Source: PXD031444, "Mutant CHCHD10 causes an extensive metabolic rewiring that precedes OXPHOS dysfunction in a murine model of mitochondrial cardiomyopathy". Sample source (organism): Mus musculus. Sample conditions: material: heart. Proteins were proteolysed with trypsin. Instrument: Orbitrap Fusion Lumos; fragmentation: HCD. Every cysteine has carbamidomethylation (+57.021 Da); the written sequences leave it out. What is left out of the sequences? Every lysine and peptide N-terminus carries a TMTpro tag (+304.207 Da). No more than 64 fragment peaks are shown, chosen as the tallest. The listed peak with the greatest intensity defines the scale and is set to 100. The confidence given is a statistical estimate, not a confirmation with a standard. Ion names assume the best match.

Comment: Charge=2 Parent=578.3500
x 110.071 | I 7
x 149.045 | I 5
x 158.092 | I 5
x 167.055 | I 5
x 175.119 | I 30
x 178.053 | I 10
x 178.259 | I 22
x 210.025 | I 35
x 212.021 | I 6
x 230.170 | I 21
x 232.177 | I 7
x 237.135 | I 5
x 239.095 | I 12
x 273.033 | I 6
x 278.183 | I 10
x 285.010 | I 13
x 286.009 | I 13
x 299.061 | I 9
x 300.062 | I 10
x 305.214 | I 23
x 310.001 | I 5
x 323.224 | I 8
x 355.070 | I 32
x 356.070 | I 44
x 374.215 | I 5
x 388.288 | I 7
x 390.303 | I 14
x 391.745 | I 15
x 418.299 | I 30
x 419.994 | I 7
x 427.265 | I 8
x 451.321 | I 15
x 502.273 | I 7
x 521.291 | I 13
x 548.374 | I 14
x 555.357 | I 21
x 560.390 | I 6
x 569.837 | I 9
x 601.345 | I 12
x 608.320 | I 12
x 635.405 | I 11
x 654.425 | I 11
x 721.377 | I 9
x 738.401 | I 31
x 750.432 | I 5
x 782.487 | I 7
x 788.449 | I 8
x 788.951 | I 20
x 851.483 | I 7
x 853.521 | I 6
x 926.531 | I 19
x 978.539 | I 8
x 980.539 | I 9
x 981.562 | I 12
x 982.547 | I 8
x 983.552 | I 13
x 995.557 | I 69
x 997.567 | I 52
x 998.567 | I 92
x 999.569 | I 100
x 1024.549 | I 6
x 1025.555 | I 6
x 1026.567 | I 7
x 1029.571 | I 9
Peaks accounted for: 738.40 y6, 418.30 b1, 175.12 y1, 305.21 cleaved tag, 555.36 b2, 391.75 b4²⁺, 390.30 a1, 601.35 y5, 654.43 b3, 721.38 y6-NH3, 569.84 prec-NH3²⁺, 427.27 b5²⁺, 110.07 imm(H), 782.49 b4, 502.27 y4, 853.52 b5, 374.22 y3, 158.09 y1-NH3
Ranked matches:
- IHVQAQR, probability 99%
Modified residues: only the fixed ones
Formula: C44[13C]7H87N15[15N]2O13
Calculated mass: 1154.6845 Da
Precursor error: +0.8 ppm
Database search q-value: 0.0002
Protein: SRA stem-loop-interacting RNA-binding protein, mitochondrial (Slirp, Q9D8T7)
Observed mass: 1154.685 Da
Order not shown by the fragments: none